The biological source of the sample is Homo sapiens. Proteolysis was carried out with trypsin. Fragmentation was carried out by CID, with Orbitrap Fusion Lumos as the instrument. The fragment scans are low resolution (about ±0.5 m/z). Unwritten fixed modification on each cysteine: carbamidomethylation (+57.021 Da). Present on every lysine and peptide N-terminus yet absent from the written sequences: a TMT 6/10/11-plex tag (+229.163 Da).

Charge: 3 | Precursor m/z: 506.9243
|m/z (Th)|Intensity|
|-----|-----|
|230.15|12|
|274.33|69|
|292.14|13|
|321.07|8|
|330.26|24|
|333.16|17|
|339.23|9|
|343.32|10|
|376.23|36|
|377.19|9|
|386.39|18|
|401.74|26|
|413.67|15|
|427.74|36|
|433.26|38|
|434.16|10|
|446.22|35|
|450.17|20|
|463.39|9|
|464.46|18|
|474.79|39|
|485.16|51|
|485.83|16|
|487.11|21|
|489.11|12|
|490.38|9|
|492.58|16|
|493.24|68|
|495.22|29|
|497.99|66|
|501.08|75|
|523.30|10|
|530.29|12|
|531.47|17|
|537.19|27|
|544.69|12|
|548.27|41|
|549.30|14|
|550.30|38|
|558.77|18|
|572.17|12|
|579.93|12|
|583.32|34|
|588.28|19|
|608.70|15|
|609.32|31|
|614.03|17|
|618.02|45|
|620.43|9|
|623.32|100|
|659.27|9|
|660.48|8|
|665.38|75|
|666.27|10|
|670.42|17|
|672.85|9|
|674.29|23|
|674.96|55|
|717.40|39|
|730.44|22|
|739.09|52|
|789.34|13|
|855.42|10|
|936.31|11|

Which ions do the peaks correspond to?
274.33: y_2; 550.30: y_4; 665.38: y_5; 401.74: y_6^2; 523.30: y_8^2; 579.93: y_9^2; 717.40: b_4; 427.74: b_5^2; 485.16: b_6^2; 558.77: b_7^2; 623.32: b_8^2; 672.85: b_9^2; 501.08: prec-H2O^3; 666.27: y_5 M+1

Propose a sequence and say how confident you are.
MLNEHDFEVR
Estimated confidence: almost certain, 99%
Not ruled out: -

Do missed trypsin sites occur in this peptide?
There are none.

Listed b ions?
b4, b5, b6, b7, b8 and b9.